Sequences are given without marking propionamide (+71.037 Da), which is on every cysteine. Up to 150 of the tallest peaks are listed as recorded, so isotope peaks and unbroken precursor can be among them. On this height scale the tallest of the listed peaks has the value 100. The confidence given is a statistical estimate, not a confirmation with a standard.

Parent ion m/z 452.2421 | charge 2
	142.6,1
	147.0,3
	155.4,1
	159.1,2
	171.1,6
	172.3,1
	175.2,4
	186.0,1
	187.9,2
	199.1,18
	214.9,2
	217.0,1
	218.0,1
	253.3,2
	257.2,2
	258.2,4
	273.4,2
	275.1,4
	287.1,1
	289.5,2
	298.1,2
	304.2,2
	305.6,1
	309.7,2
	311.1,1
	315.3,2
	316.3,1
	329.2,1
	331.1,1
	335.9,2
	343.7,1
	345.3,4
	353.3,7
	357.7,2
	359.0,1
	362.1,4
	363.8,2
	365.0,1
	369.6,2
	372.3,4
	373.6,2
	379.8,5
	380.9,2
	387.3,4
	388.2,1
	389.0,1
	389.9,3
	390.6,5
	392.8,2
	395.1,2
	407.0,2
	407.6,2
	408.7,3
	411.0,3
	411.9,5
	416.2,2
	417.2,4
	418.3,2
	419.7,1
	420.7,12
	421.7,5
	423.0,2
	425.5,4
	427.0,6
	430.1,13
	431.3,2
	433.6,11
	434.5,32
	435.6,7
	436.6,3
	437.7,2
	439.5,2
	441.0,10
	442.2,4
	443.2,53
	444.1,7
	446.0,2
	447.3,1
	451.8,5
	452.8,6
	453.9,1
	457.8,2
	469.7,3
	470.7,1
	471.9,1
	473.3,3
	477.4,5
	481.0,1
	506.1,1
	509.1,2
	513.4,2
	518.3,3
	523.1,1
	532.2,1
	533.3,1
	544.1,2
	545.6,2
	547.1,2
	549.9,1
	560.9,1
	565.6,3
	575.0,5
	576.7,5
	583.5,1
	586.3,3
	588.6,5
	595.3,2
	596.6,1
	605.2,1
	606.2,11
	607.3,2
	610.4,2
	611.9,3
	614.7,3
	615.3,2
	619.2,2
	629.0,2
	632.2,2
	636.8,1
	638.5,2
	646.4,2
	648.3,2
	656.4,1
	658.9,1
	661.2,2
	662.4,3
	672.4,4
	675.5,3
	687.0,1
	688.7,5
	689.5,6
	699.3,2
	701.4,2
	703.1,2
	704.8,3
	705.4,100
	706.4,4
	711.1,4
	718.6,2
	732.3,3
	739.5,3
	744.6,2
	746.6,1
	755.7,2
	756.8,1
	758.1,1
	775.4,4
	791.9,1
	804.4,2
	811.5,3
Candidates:
1. VVVESDQK, probability 0.99
Modified residues: none; Matched intensity: 33%; Species: Eubacterium maltosivorans
Assignments: 147.0 = y1; 275.1 = y2; 606.2 = y5; 705.4 = y6; 804.4 = y7; 199.1 = b2; 171.1 = a2; 443.2 = precursor-H2O^2; 607.3 = y5 M+1; 706.4 = y6 M+1

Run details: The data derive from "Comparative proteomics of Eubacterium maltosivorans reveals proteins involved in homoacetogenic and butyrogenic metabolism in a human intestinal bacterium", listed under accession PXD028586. The sample was obtained from Eubacterium maltosivorans. Conditions of this sample: material: cells; time: late exponential phase. Cleavage enzyme: trypsin. The mass spectrometer used was LTQ Orbitrap, with CID as the fragmentation method. MS2 resolution: low (0.5 m/z tolerance).